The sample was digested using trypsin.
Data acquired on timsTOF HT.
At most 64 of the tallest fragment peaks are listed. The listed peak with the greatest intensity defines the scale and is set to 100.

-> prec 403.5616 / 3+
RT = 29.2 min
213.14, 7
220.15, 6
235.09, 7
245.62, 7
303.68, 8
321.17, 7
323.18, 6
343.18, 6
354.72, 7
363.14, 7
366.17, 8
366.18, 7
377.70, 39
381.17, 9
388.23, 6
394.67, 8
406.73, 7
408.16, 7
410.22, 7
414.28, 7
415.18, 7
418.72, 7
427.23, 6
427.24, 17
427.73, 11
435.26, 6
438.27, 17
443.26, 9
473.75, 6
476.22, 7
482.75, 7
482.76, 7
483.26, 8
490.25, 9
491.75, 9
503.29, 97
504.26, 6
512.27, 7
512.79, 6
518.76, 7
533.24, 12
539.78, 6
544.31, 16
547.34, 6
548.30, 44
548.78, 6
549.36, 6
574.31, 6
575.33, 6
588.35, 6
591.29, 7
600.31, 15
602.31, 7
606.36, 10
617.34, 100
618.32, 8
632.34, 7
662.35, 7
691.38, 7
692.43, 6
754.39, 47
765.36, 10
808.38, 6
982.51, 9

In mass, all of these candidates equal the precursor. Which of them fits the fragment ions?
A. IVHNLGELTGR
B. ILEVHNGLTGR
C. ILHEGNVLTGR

Option B.

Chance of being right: 0.99
Peak identities: 503.29 -> y5, 617.34 -> y6, 754.39 -> y7, 377.70 -> y7(2+), 427.24 -> y8(2+), 982.51 -> y9, 491.75 -> y9(2+), 548.30 -> y10(2+), 600.31 -> y6-NH3, 418.72 -> y8-NH3(2+), 482.75 -> y9-H2O(2+), 539.78 -> y10-NH3(2+), 366.18 -> int(EVH)